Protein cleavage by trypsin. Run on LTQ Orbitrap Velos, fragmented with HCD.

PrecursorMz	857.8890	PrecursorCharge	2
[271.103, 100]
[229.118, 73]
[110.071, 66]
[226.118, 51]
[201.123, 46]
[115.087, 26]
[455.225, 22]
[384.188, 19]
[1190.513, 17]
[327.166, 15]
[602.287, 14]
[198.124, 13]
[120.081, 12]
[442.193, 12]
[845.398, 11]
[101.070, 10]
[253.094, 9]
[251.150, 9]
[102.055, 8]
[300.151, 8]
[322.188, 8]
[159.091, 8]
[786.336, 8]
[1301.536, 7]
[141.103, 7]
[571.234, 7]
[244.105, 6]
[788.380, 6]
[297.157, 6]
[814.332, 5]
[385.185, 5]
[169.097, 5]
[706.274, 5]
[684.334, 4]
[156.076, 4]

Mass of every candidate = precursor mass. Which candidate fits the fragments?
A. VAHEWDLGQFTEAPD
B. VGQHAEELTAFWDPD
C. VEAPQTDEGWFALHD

The answer is C, VEAPQTDEGWFALHD.

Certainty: firm, 99%
What each peak is: 101.070 (immonium Q); 102.055 (immonium E); 110.071 (immonium H); 120.081 (immonium F); 141.103 (internal-AP-28); 159.091 (immonium W); 169.097 (internal-AP); 198.124 (internal-PQ-28); 201.123 (a2); 226.118 (internal-PQ); 229.118 (b2); 251.150 (internal-LH); 253.094 (y2-18); 271.103 (y2); 297.157 (internal-APQ); 300.151 (b3); 322.188 (internal-ALH); 327.166 (internal-PQT); 384.188 (y3); 442.193 (internal-PQTD); 455.225 (y4); 571.234 (internal-PQTDE); 602.287 (y5); 788.380 (y6); 845.398 (y7); 1190.513 (y10); 1301.536 (y11-17)